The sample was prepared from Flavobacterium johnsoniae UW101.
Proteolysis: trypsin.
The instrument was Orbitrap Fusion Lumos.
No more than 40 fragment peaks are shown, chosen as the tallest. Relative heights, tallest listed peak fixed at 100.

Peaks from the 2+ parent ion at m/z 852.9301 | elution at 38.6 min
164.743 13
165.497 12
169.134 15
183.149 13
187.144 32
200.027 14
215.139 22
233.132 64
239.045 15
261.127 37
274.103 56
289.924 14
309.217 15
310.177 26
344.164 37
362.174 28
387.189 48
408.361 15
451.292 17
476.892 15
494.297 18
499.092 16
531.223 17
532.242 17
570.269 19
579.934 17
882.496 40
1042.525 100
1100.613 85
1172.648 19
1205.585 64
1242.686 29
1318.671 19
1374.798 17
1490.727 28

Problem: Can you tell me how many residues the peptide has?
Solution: Its length is 15 residues.

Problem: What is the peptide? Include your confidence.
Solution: ITGDLYC(+57.02)SSLTAIYK
Confidence: confident

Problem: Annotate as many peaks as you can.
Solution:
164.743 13 ?
165.497 12 ?
169.134 15 ?
183.149 13 ?
187.144 32 a2
200.027 14 ?
215.139 22 b2
233.132 64 ?
239.045 15 ?
261.127 37 ?
274.103 56 internal TGD
289.924 14 ?
309.217 15 ?
310.177 26 y2
344.164 37 ?
362.174 28 ?
387.189 48 b4
408.361 15 ?
451.292 17 ?
476.892 15 ?
494.297 18 y4
499.092 16 ?
531.223 17 ?
532.242 17 ?
570.269 19 ?
579.934 17 ?
882.496 40 y8
1042.525 100 y9
1100.613 85 ?
1172.648 19 ?
1205.585 64 y10
1242.686 29 ?
1318.671 19 y11
1374.798 17 ?
1490.727 28 y13

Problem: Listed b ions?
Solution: b2 and b4.

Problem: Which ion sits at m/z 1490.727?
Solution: The identity of the m/z 1490.727 peak is y13: the last 13 residues (GDLYCSSLTAIYK), charge 1+.

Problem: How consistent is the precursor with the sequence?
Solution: Against the calculated m/z of 852.9293, the error is +1.0 ppm.

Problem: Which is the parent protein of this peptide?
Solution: Uncharacterized protein (Fjoh_2051, A5FI91), residues 415 to 429.